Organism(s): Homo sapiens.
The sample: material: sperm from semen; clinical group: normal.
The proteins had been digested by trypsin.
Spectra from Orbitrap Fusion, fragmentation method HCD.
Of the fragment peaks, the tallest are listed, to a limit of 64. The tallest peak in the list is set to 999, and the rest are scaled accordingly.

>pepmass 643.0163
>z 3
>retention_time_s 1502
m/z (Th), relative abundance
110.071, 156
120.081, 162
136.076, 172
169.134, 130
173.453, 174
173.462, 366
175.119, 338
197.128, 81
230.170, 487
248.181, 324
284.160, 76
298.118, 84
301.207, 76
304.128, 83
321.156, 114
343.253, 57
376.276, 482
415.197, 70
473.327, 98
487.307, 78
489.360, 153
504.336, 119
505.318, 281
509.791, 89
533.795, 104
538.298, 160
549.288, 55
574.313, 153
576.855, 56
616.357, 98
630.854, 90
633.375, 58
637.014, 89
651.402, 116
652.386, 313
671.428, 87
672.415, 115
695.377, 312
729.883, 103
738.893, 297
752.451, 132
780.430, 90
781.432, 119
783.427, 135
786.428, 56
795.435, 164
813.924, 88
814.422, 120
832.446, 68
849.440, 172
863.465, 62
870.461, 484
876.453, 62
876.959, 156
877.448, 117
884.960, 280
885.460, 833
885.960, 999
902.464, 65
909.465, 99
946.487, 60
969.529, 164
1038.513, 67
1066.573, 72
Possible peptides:
1) (+229.16)-AC(+57.02)AK(+229.16)EELESLYR (confident, 99%)
Mods: a TMT 6/10/11-plex tag on the N-terminus, carbamidomethylation on C2 and a TMT 6/10/11-plex tag on K4
Calculated monoisotopic mass: 1926.0286 Da
Precursor error: -0.8 ppm
Matched intensity: 30%
Bond coverage: 9 of 11
Source protein: Cilia- and flagella-associated protein 206 (CFAP206, Q8IYR0)
Position in protein: 121-132
Organism: Homo sapiens
Neutral mass: 1926.027 Da
Fragment ions: 175.119 is y1, 538.298 is y4, 780.430 is y6, 909.465 is y7, 1038.513 is y8, 813.924 is y11++, 301.207 is b1, 509.791 is b5++, 574.313 is b6++, 630.854 is b7++, 695.377 is b8++, 738.893 is b9++, 795.435 is b10++, 876.959 is b11++, 321.156 is y2-NH3, 729.883 is b9-H2O++, 786.428 is b10-H2O++, 637.014 is precursor-H2O+++, 136.076 is imm. Y, 230.170 is tag ion, 814.422 is y11++ isotope